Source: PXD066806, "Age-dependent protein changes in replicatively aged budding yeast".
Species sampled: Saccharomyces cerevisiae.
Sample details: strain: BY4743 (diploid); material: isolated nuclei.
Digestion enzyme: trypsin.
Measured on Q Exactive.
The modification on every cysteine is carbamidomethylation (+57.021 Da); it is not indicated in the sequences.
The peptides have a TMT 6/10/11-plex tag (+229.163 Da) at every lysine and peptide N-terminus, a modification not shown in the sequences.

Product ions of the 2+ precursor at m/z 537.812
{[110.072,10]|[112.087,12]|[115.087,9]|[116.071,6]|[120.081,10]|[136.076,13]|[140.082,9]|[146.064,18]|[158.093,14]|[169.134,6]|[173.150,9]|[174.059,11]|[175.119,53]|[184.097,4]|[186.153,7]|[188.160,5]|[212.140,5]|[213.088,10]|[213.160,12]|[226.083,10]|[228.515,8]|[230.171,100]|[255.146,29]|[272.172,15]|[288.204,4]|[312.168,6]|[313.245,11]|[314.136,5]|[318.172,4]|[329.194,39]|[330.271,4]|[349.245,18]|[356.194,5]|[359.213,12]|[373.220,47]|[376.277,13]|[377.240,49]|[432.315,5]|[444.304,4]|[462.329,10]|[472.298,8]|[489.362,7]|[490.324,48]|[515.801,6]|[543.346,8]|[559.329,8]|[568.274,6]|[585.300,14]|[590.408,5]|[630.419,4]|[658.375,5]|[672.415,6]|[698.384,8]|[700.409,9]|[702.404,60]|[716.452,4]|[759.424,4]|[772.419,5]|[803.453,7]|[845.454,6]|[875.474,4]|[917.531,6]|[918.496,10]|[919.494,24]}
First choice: FLPDTPR (probable)
Mods: only the fixed ones
Calculated mass: 1073.6072 Da
Bonds covered: 5 of 6
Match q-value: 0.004
Explained peaks: 112.09: Imm-R-NH3, 120.08: Imm-F, 158.09: y1-NH3, 175.12: y1, 213.09: internal-PD, 230.17: whole tag, 255.15: y2-NH3, 272.17: y2, 314.14: internal-PDT, 349.25: a1, 356.19: y3-NH3, 373.22: y3, 377.24: b1, 462.33: a2, 490.32: b2, 568.27: y5-NH3, 585.30: y5, 698.38: y6, 702.40: b4, 803.45: b5